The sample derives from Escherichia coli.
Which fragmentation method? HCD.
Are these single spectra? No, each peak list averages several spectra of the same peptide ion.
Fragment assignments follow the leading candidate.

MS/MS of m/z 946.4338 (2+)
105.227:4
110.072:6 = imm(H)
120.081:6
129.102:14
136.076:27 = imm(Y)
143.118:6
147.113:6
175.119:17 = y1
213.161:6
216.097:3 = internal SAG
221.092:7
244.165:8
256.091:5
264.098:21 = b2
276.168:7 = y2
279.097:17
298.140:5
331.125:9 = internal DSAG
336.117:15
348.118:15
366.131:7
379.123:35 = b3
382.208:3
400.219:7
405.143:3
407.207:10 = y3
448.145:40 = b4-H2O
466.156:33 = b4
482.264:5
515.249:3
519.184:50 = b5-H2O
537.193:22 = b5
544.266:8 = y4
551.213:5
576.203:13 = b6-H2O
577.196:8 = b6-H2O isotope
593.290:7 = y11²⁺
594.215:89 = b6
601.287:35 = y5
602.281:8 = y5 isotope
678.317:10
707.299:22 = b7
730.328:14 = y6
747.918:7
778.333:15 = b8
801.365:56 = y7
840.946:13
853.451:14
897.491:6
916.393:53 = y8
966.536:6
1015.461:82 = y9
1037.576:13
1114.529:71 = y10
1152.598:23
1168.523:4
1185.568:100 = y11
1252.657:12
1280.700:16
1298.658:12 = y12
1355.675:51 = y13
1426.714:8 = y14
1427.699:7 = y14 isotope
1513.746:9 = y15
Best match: GY[Carbamyl]DSAGLAVVDAEGHMTR
Confidence: very high, 99%
Mods: carbamylation on Y2
Calculated monoisotopic mass: 1890.8530 Da
Cleavages seen: 16 of 17
Species: Escherichia coli
Order not shown by the fragments: G1-Y2